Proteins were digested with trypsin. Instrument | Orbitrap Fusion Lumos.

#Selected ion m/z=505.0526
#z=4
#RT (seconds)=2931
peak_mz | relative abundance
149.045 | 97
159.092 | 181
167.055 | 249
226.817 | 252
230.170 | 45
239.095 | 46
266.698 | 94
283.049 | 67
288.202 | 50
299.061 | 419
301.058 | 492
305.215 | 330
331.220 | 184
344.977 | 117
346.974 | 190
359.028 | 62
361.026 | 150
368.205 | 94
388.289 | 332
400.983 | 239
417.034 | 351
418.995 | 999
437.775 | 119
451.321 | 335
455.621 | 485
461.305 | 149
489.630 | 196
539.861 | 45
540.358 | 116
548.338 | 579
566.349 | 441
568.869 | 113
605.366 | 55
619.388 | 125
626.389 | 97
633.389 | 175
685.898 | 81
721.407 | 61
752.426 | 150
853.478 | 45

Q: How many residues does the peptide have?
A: It contains 9 residues.

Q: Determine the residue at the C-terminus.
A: Lysine, i.e. K.

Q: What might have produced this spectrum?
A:
* DK[TMTpro]VK[TMTpro]GEWDK[TMTpro] (very high, 99%)

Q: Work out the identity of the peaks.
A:
- 159.092: Imm-W
- 305.215: intact tag
- 368.205: y3-NH3²⁺
- 451.321: y1
- 540.358: b4²⁺
- 548.338: b2
- 566.349: y2
- 568.869: b5²⁺
- 633.389: b6²⁺
- 685.898: y6²⁺
- 752.426: y3

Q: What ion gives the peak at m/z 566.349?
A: The peak at m/z 566.349 is assigned to y2, which represents the last 2 residues (DK), charge 1+.

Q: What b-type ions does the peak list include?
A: b2, b4, b5 and b6.

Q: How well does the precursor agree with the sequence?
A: A theoretical m/z of 505.0529 puts the error at -0.6 ppm.

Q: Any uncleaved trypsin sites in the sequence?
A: 2; cleavage was missed after K2 and K4.